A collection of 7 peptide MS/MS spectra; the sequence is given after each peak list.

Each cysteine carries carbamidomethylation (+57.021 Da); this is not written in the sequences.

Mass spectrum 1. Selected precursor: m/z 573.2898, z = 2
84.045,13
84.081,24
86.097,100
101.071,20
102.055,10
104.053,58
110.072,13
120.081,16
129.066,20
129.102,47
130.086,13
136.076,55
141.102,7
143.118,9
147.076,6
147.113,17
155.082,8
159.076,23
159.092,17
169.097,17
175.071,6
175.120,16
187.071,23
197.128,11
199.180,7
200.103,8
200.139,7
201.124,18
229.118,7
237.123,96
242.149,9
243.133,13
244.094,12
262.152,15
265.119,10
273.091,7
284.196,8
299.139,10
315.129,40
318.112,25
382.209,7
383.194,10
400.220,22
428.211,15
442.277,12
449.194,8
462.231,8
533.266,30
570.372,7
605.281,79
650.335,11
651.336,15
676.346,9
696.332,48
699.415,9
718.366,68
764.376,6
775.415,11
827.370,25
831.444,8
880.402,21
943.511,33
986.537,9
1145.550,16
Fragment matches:
| m/z | ion |
|---|---|
| 175.120 | y1 +R |
| 449.194 | y3 +NC |
| 605.281 | y5 +GV |
| 718.366 | y6 +I |
| 831.444 | y7 +I |
| 129.066 | b2 +AG |
| 200.103 | b3 +A |
| 315.129 | b4 +D |
| 428.211 | b5 +I |
| 101.071 | a2 |
| 400.220 | a5 |
| 244.094 | internal GAD |
| 284.196 | internal IIG |
| 86.097 | imm(L/I) |
Likeliest peptide: AGADIIGVNCR (99%)
PTMs: only the fixed ones | Elemental formula: C46H80N16O16S | Error: -0.7 ppm | Bonds covered: 7 of 10 | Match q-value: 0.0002

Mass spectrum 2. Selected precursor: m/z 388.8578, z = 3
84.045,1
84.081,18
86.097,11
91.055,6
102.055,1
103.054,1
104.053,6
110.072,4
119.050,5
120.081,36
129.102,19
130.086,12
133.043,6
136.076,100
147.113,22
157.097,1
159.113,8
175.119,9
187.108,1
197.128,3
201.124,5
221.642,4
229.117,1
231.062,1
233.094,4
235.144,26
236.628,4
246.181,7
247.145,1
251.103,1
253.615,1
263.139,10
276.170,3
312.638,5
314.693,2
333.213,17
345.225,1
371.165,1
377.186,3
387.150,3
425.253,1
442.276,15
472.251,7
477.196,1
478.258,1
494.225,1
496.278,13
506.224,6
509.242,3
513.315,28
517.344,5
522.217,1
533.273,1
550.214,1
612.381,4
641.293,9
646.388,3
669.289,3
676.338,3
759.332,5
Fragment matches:
| m/z | ion |
|---|---|
| 147.113 | y1 +K |
| 246.181 | y2 +V |
| 333.213 | y3 +S |
| 496.278 | y4 +Y |
| 276.170 | b2 +FK |
| 506.224 | b4 +DD |
| 253.615 | b4^2+ |
| 669.289 | b5 +Y |
| 129.102 | y1-H2O |
| 130.086 | y1-NH3 |
| 641.293 | a5 |
| 159.113 | internal SV-CO |
| 187.108 | internal SV |
| 231.062 | internal DD |
| 233.094 | internal YS-H2O |
| 251.103 | internal YS |
| 522.217 | internal KDDY |
| 84.081 | imm(K-NH3) |
| 120.081 | imm(F) |
| 136.076 | imm(Y) |
Likeliest peptide: FKDDYYSVK (99%)
PTMs: none | Elemental formula: C55H77N11O17 | Error: +1.4 ppm | Bonds covered: 6 of 8 | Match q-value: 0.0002 | Protein: Uncharacterized protein (NEMVEDRAFT_v1g236578, A7RRT7)

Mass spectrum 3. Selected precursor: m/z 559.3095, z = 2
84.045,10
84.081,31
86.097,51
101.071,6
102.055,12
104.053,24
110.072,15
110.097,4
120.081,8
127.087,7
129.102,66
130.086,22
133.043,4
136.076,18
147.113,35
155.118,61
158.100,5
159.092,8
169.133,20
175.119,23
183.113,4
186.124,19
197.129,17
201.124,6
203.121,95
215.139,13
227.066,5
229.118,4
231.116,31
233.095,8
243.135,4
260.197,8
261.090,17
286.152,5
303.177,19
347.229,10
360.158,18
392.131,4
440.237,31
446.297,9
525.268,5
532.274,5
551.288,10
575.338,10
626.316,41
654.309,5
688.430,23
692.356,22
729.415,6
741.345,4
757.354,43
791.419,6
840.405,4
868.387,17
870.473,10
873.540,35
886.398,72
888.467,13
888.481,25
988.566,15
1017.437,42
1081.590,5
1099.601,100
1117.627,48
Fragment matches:
| m/z | ion |
|---|---|
| 147.113 | y1 +K |
| 260.197 | y2 +L |
| 347.229 | y3 +S |
| 446.297 | y4 +V |
| 575.338 | y5 +E |
| 688.430 | y6 +L |
| 873.540 | y8 +GK |
| 988.566 | y9 +D |
| 129.102 | y1-H2O |
| 130.086 | y1-NH3 |
| 227.066 | b2-H2O |
| 525.268 | b5-H2O |
| 654.309 | b6-H2O |
| 840.405 | b8-H2O |
| 102.055 | a1 |
| 84.045 | imm(E-H2O) |
| 84.081 | imm(K-NH3) |
| 86.097 | imm(L/I) |
Likeliest peptide: EDGKLEVSLK (99%)
PTMs: none | Elemental formula: C48H84N12O18 | Error: +1.6 ppm | Bonds covered: 8 of 9 | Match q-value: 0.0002 | Protein: Peptidase M3A/M3B catalytic domain-containing protein (NEMVEDRAFT_v1g178888, A7RJZ8)

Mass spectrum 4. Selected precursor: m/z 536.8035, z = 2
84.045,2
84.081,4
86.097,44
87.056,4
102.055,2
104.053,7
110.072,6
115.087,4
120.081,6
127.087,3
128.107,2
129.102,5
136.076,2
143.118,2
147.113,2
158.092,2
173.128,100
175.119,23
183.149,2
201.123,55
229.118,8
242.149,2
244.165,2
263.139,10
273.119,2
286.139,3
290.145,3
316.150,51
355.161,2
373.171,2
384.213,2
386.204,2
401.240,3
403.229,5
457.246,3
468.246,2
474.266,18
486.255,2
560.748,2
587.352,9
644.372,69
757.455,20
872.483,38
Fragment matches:
| m/z | ion |
|---|---|
| 175.119 | y1 +R |
| 290.145 | y2 +D |
| 403.229 | y3 +L |
| 474.266 | y4 +A |
| 587.352 | y5 +I |
| 644.372 | y6 +G |
| 757.455 | y7 +I |
| 872.483 | y8 +D |
| 201.123 | b2 +SL |
| 316.150 | b3 +D |
| 486.255 | b5 +IG |
| 158.092 | y1-NH3 |
| 273.119 | y2-NH3 |
| 386.204 | y3-NH3 |
| 468.246 | b5-H2O |
| 173.128 | a2 |
| 229.118 | internal LD |
| 242.149 | internal GIA |
| 286.139 | internal DIG |
| 86.097 | imm(L/I) |
Likeliest peptide: SLDIGIALDR (99%)
PTMs: none | Elemental formula: C46H81N13O16 | Error: +0.0 ppm | Bonds covered: 8 of 9 | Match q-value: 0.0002 | Protein: Uncharacterized protein (NEMVEDRAFT_v1g247592, A7SV43)

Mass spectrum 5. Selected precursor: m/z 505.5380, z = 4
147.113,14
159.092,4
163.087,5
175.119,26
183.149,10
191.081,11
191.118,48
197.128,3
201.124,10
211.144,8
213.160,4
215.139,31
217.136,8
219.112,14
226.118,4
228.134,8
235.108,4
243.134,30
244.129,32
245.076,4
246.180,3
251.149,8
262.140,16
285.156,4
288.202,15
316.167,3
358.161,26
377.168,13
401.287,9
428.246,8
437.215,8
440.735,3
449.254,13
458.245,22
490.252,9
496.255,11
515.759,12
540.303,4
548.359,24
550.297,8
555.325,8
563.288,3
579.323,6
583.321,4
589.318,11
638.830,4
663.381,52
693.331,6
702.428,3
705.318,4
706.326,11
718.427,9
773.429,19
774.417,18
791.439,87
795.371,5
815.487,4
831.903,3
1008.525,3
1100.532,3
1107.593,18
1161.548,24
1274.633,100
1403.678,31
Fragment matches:
| m/z | ion |
|---|---|
| 147.113 | y1 +K |
| 262.140 | y2 +D |
| 377.168 | y3 +D |
| 490.252 | y4 +I |
| 589.318 | y5 +V |
| 815.487 | y7 +LL |
| 579.323 | b5 |
| 440.735 | b8^2+ +PFG |
| 1008.525 | b9 +Q |
| 1107.593 | b10 +V |
| 244.129 | y2-H2O |
| 663.381 | y12-H2O^2+ |
| 496.255 | b9-NH3^2+ |
| 285.156 | internal GQV |
| 316.167 | internal APF |
Likeliest peptide: KELHAPFGQVPLLVIDDK (99%)
PTMs: none | Elemental formula: C94H151N23O26 | Error: +1.4 ppm | Bonds covered: 10 of 17 | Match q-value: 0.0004 | Protein: Glutathione transferase (NEMVEDRAFT_v1g162659, A7RTW9)

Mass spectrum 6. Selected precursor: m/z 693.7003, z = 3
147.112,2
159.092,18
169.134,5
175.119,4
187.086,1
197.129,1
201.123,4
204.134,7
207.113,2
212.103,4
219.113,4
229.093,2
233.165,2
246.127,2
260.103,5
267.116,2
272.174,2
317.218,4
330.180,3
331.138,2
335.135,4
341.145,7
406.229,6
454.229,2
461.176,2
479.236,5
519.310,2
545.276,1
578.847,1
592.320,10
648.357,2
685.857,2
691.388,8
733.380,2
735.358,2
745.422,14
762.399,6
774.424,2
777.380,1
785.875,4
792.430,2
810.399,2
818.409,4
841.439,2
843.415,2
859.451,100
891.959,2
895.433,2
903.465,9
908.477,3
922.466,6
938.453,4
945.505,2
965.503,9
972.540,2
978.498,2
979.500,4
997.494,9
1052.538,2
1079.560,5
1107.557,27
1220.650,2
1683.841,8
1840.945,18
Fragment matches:
| m/z | ion |
|---|---|
| 147.112 | y1 +K |
| 406.229 | y4 +SAT |
| 519.310 | y5 +I |
| 648.357 | y6 +E |
| 762.399 | y7 +N |
| 859.451 | y8 +P |
| 972.540 | y9 +I |
| 229.093 | b2 +NN |
| 479.236 | b4 +IH |
| 592.320 | b5 +I |
| 691.388 | b6 +V |
| 792.430 | b7 +T |
| 1107.557 | b9 +EW |
| 1220.650 | b10 +I |
| 841.439 | y8-H2O |
| 685.857 | y12-H2O^2+ |
| 774.424 | b7-H2O |
| 903.465 | b8-H2O |
| 545.276 | b9-H2O^2+ |
| 1079.560 | a9 |
| 201.123 | internal VT |
| 212.103 | internal PN |
| 341.145 | internal PNE |
| 454.229 | internal IPNE |
| 159.092 | imm(W) |
Likeliest peptide: NNIHIVTEWIPNEISATK (99%)
PTMs: none | Elemental formula: C93H147N25O29 | Error: -0.3 ppm | Bonds covered: 12 of 17 | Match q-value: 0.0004 | Protein: Nicotinamide-nucleotide adenylyltransferase (NEMVEDRAFT_v1g159188, A7RIM0)

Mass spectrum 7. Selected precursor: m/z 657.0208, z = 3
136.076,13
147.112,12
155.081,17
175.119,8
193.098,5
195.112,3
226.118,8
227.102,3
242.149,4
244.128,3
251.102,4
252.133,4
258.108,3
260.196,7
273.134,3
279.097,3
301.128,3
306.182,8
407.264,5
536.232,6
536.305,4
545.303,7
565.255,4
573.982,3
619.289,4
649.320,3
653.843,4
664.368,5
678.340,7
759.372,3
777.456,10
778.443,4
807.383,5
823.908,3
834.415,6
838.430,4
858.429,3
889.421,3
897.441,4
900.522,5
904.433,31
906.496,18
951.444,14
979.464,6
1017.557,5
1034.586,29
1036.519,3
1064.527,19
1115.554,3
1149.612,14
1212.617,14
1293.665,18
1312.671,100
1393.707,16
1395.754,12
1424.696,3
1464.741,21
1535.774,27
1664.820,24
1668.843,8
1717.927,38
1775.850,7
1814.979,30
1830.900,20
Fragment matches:
| m/z | ion |
|---|---|
| 147.112 | y1 +K |
| 260.196 | y2 +L |
| 1395.754 | y13 |
| 1717.927 | y16 +PPQ |
| 1814.979 | y17 +P |
| 155.081 | b2 +GP |
| 252.133 | b3 +P |
Likeliest peptide: GPPPPQPGPITSHTMTILK (90%)
PTMs: none | Elemental formula: C89H145N23O25S | Error: -4.9 ppm | Bonds covered: 5 of 18 | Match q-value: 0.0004 | Protein: K Homology domain-containing protein (NEMVEDRAFT_v1g236828, A7S1C6)

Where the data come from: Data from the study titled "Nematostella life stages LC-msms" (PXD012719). Organism: Nematostella vectensis. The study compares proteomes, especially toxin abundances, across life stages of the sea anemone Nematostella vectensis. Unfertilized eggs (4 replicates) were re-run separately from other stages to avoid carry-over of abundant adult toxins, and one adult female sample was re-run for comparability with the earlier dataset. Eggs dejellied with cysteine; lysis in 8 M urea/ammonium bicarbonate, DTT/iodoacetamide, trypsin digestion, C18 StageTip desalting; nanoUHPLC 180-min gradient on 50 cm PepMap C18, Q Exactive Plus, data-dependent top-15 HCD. The protease here was trypsin. The peak lists were processed by MaxQuant, which moves fragments of known charge to their 1+ m/z.